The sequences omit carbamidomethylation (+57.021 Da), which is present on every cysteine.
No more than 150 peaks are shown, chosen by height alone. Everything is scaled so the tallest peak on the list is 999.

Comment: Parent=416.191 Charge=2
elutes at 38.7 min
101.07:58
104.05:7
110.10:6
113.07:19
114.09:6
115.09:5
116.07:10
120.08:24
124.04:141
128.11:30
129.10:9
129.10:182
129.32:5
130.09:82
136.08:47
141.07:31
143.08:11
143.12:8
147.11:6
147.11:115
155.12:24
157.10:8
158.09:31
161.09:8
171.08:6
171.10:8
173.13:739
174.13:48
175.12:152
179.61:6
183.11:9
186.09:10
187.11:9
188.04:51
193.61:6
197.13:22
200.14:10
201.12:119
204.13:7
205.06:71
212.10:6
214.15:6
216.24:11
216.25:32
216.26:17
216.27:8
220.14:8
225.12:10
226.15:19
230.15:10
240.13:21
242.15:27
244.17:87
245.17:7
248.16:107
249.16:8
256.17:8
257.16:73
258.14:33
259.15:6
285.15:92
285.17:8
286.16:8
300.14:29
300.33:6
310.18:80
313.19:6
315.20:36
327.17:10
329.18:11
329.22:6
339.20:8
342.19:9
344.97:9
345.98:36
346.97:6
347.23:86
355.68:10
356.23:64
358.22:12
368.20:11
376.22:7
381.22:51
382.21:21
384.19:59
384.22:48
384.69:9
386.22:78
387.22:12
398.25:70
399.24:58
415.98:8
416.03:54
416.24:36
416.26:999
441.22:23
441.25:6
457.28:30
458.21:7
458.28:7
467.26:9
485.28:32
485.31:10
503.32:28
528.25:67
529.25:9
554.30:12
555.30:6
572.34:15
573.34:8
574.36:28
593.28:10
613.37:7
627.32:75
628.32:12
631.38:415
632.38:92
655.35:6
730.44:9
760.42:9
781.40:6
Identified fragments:
  104.05 Imm-M
  129.10 y1-H2O
  130.09 y1-NH3
  136.08 Imm-Y
  141.07 b2-CH4SO
  147.11 y1
  205.06 b2
  240.13 b3-CH4SO
  310.18 y2
  327.17 b4-CH4SO
  384.19 prec-CH4SO^2
  384.69 prec-CH4SO^2+i
  441.22 y3
  458.21 b5-CH4SO
  528.25 y4
  529.25 y4+i
  627.32 y5
  628.32 y5+i
Rank 1: GM(ox)VSMYK (confidence 90%)
Formula: C35H58N8O11S2
Theoretical neutral mass: 830.3666 Da
Cleavages seen: 5 of 6
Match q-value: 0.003
From protein: Membrane protein insertase YidC (yidC, B9L9D7)
Measured neutral mass: 830.367 Da
Order not fixed by the main ion series: G1-M2
Probably mixed in: TVGAGVVTK (2+, m/z 416.25): b2 201.12, y2 248.16, b3 258.14, b4 329.18, y3 347.23, y5 503.32, y6 574.36, y7 631.38, y8 730.44

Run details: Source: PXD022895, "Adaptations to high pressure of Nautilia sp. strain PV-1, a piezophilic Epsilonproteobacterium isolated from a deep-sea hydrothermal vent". Source species: Nautilia sp. PV-1. Sample conditions: strain: PV-1; material: cells; genome: NZ_CP026530. Digestion was done with trypsin. Instrument for these spectra: Q Exactive HF.